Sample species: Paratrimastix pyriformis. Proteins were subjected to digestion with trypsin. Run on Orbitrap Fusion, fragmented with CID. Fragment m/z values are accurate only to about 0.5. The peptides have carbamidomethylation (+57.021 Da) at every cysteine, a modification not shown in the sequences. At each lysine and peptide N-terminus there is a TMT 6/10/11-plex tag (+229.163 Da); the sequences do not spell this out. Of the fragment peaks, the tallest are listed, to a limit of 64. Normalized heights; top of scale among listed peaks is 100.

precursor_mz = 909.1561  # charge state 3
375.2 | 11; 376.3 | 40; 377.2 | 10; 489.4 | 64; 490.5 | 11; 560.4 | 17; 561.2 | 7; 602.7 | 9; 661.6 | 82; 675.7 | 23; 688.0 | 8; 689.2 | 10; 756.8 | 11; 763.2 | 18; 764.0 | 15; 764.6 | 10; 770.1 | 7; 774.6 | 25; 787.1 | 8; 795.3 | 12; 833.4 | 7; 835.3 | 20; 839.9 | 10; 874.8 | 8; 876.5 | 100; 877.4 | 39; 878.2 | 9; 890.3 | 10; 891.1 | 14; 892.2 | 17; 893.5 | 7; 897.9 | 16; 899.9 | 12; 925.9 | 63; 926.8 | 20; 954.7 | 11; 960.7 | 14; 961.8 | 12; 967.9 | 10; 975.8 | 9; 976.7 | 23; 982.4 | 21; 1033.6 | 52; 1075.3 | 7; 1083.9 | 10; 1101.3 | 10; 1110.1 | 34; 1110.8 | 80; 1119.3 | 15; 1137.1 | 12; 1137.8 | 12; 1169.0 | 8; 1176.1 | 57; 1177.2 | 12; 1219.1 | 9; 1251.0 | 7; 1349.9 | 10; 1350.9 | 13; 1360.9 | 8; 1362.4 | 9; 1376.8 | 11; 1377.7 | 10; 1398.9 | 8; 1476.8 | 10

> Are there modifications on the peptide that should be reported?
No, none to report.

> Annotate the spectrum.
376.3: y1, 489.4: y2, 560.4: y3, 661.6: y4, 774.6: y5, 960.7: y6, 1376.8: y10, 689.2: y10(2+), 925.9: y14(2+), 982.4: y15(2+), 876.5: b6, 1349.9: b10, 675.7: b10(2+), 976.7: b15(2+), 1083.9: b17(2+), 1119.3: b18(2+), 1176.1: b19(2+), 1110.1: b18-H2O(2+), 377.2: y1 isotope, 490.5: y2 isotope, 877.4: b6 isotope, 1377.7: y10 isotope

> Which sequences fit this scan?
GDTFILPYNVDGDEWITAIK
Confidence: 0.99
Also possible: n/a